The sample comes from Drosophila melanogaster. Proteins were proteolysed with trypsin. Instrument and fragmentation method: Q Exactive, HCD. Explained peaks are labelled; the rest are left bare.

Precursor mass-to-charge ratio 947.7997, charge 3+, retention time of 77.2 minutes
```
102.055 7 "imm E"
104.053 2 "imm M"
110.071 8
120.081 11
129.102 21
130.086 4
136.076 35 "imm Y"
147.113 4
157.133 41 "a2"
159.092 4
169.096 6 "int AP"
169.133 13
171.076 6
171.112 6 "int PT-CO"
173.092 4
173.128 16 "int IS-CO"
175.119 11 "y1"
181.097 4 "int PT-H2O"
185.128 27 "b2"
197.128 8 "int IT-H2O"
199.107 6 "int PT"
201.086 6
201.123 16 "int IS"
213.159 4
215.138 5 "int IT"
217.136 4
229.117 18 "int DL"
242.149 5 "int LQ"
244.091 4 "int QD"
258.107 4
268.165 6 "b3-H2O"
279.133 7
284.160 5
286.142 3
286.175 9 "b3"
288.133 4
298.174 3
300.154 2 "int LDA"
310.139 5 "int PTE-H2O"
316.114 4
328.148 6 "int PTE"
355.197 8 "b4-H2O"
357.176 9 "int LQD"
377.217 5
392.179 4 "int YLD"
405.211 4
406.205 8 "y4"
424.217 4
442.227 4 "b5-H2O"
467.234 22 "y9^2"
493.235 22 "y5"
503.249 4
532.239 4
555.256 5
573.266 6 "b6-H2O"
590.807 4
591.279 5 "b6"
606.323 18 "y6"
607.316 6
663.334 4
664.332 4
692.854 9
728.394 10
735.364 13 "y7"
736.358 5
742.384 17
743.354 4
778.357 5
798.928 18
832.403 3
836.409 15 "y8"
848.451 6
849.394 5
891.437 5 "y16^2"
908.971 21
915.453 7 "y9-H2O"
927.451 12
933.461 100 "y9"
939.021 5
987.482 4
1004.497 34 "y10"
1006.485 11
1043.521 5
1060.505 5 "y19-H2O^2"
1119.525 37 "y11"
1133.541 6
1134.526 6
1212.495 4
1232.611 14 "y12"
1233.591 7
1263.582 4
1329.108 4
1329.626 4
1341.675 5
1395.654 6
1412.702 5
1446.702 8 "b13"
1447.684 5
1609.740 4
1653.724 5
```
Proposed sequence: AITSSMLQDLKEEYLDAPTEISSGSR (prob. 99%)
Monoisotopic mass: 2840.3750 Da; Error: +0.8 ppm; Intensity explained: 61%; Backbone bonds with an ion: 15 of 25